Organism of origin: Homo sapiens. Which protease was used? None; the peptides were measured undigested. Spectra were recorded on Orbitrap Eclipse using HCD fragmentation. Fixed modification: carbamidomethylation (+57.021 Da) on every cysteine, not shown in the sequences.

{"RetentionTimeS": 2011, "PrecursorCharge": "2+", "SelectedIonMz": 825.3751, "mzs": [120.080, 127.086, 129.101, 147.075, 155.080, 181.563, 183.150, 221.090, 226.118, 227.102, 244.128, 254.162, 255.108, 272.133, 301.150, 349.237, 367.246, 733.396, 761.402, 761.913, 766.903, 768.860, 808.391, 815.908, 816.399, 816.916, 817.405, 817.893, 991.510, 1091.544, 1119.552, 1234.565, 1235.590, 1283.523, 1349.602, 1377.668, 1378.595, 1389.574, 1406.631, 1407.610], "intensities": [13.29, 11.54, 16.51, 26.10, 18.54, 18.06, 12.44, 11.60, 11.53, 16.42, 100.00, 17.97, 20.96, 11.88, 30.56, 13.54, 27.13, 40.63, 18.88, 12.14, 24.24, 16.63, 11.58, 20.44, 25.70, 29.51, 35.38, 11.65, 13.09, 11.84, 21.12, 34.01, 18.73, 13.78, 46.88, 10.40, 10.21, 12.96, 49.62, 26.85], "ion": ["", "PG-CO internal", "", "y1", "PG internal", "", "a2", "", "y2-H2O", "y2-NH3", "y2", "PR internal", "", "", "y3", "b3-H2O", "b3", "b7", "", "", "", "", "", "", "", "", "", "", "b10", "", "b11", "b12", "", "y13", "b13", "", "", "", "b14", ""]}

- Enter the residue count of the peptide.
  Residue count: 16.

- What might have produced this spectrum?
  LPRPPGDSGNQDDGPQ
Conf.: 99%
Next best: none found

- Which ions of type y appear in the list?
  y1, y2, y3 and y13.

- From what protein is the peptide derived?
  Proline-rich protein 4 (PRR4, Q16378), residues 55 to 70.